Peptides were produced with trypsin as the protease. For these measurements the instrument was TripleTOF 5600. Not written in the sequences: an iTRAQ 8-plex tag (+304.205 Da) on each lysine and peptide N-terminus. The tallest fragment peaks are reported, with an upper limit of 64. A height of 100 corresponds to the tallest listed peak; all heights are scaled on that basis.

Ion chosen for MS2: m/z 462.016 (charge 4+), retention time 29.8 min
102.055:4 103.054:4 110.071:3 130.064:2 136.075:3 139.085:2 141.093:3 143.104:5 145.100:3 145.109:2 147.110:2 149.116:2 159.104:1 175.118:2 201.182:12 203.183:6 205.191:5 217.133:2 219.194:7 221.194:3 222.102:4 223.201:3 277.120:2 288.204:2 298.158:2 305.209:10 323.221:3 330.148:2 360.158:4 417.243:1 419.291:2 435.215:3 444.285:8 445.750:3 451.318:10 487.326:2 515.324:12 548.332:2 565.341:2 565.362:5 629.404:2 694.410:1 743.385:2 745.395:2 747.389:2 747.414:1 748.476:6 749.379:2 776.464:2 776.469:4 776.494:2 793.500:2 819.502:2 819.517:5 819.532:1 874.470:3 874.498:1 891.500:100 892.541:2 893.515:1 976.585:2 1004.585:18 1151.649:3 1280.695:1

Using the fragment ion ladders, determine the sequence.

With m/z 462.016 and charge 4+, the precursor has a neutral mass of 1844.035 Da.

For the y series, read from the C-terminus and start from water plus a proton (19.018):
y1 451.318: +432.300 = K(+304.21)
y2 565.362: +114.044 = N
y3 694.410: +129.048 = E
Between the last y ion and the whole peptide (MH+): 1150.63 = a stretch of undetermined residues

b-ion ladder, read starting at the N-terminus, from a single proton (1.007):
b(n) 629.404: +628.397 = a stretch of undetermined residues
b(n) 776.469: +147.065 = F
b(n) 891.500: +115.031 = D
b(n) 1004.585: +113.085 = L/I
b(n) 1151.649: +147.064 = F
b(n) 1280.695: +129.046 = E
The last b ion falls 546.34 short of MH+ minus water, which corresponds to maybe K(+304.21) + N; order not shown

Reading, N- to C-terminus: <628.397>FDLFENK (unresolved stretches are given as masses). Read L as L or I.

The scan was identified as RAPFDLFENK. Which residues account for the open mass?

- [+304.2054]-RAP: calculated 628.396, observed 628.397
Total: 1844.041 Da calculated, 1844.035 Da from the precursor.

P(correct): 0.99
Peak identities:
mz,ion
102.06,immonium E
277.12,FE internal
360.16,PFD internal
451.32,y1
515.32,b2-NH3
548.33,y2-NH3
565.36,y2
629.40,b3
694.41,y3
748.48,a4
776.47,b4
874.47,b5-NH3
891.50,b5
976.59,a6
1004.59,b6
1151.65,b7
1280.70,b8